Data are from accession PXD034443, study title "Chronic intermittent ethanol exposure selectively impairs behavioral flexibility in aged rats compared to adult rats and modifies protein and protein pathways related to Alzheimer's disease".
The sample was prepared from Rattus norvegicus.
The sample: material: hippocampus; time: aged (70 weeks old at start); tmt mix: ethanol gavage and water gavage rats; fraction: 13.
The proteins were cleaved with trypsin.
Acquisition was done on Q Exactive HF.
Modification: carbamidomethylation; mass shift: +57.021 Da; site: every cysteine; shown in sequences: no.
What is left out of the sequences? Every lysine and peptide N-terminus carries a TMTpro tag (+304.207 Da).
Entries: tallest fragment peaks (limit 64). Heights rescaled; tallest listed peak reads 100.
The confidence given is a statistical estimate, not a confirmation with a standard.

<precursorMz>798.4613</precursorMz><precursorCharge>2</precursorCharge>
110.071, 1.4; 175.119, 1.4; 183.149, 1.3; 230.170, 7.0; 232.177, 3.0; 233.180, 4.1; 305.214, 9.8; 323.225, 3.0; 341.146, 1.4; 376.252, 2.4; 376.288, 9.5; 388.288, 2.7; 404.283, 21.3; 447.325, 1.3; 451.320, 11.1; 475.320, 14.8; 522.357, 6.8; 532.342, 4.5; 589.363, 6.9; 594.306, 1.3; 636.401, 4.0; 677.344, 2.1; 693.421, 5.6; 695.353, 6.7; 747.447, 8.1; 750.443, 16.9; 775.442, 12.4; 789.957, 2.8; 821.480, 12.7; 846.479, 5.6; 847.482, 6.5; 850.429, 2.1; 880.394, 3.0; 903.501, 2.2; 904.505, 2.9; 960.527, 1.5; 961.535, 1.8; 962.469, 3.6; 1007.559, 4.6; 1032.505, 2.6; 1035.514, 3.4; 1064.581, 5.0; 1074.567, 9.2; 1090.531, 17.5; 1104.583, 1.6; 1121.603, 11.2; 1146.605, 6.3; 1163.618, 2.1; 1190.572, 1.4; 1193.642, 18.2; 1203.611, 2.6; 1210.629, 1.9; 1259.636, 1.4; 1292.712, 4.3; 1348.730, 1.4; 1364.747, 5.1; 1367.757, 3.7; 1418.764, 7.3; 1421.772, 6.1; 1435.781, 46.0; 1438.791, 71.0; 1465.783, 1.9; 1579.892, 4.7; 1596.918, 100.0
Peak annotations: {"305.214": "tag ion", "376.288": "a1", "404.283": "b1", "447.325": "a2", "451.320": "y1", "475.320": "b2", "522.357": "y2", "532.342": "b3", "589.363": "b4", "636.401": "y3", "693.421": "y4", "747.447": "a5", "750.443": "y5", "775.442": "b5", "821.480": "y6", "846.479": "b6", "903.501": "b7", "960.527": "b8", "961.535": "b8 M+1", "1007.559": "y7", "1064.581": "y8", "1074.567": "b9", "1104.583": "y9-NH3", "1121.603": "y9"}
Matches: {"VAGGWAGGNAK": "confident, 99%"}
Formula: C59[13C]14H116N16[15N]4O19 | Error: +0.2 ppm | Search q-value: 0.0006 | Species: Rattus norvegicus | Specificity: one end was not made by the enzyme | Residues whose order the peaks leave open: none